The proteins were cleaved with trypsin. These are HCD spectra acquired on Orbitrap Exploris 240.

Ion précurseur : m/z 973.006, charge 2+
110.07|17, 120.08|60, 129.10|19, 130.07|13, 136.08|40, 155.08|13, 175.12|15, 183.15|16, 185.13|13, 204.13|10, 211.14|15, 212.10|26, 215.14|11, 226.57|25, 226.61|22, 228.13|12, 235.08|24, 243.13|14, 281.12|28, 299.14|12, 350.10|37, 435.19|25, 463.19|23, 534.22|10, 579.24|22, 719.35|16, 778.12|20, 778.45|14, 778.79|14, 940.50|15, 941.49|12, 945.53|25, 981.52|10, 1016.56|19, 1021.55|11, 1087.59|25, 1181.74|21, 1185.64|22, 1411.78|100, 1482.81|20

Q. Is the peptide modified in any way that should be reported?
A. Yes, the peptide carries oxidation on M1.

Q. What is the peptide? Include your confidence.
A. M(+15.99)SDIAPNLAALIGEMVGAR - very high, 99%

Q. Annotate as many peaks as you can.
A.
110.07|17 unknown, 120.08|60 unknown, 129.10|19 unknown, 130.07|13 unknown, 136.08|40 unknown, 155.08|13 unknown, 175.12|15 y1, 183.15|16 unknown, 185.13|13 unknown, 204.13|10 unknown, 211.14|15 unknown, 212.10|26 unknown, 215.14|11 unknown, 226.57|25 unknown, 226.61|22 unknown, 228.13|12 int VGA, 235.08|24 b2, 243.13|14 unknown, 281.12|28 unknown, 299.14|12 unknown, 350.10|37 b3, 435.19|25 a4, 463.19|23 b4, 534.22|10 b5, 579.24|22 unknown, 719.35|16 y7, 778.12|20 unknown, 778.45|14 unknown, 778.79|14 unknown, 940.50|15 unknown, 941.49|12 unknown, 945.53|25 y9, 981.52|10 unknown, 1016.56|19 y10, 1021.55|11 unknown, 1087.59|25 y11, 1181.74|21 unknown, 1185.64|22 unknown, 1411.78|100 y14, 1482.81|20 y15

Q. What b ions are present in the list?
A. b2, b3, b4 and b5.

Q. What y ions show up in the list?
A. y1, y7, y9, y10, y11, y14 and y15.

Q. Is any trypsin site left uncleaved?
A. Count: 0.